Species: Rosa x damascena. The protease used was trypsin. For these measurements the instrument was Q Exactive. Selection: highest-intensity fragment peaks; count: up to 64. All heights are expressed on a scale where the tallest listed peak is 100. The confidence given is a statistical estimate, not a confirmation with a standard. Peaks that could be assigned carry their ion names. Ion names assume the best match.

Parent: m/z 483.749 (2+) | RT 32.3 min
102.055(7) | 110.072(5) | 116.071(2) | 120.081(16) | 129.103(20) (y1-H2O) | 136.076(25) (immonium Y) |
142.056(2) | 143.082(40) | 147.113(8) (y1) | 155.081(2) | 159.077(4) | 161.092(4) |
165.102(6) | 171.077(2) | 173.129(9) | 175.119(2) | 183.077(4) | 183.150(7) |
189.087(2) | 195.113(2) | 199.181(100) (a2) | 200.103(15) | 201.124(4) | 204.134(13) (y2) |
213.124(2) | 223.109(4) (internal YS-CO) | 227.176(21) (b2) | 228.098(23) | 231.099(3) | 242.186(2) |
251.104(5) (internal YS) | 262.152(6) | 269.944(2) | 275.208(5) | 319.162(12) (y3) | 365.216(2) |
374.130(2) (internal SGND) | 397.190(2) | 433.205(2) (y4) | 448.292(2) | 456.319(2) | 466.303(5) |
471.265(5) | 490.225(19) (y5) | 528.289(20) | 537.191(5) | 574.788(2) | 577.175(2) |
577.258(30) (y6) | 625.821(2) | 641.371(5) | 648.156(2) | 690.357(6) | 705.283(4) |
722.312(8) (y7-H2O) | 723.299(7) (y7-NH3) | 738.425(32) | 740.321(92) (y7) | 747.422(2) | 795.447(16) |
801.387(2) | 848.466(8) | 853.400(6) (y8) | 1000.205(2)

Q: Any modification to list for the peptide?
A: No reportable modification.

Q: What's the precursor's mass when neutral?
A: 965.483 Da, the result of (m/z minus 1.00728) times 2.

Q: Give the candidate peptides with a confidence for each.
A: LIYSGNDGK 99%

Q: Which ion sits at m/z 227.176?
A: That peak, m/z 227.176, is b2: the first 2 residues (LI), charge 1+.

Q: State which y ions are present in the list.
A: y1, y2, y3, y4, y5, y6, y7 and y8.

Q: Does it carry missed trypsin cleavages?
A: Missed sites: 0.

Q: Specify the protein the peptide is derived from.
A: Alpha-mannosidase (RchiOBHm_Chr7g0188771, A0A2P6P4J9, Rosa chinensis), residues 609 to 617; the same sequence is also encoded elsewhere (other genes: 1).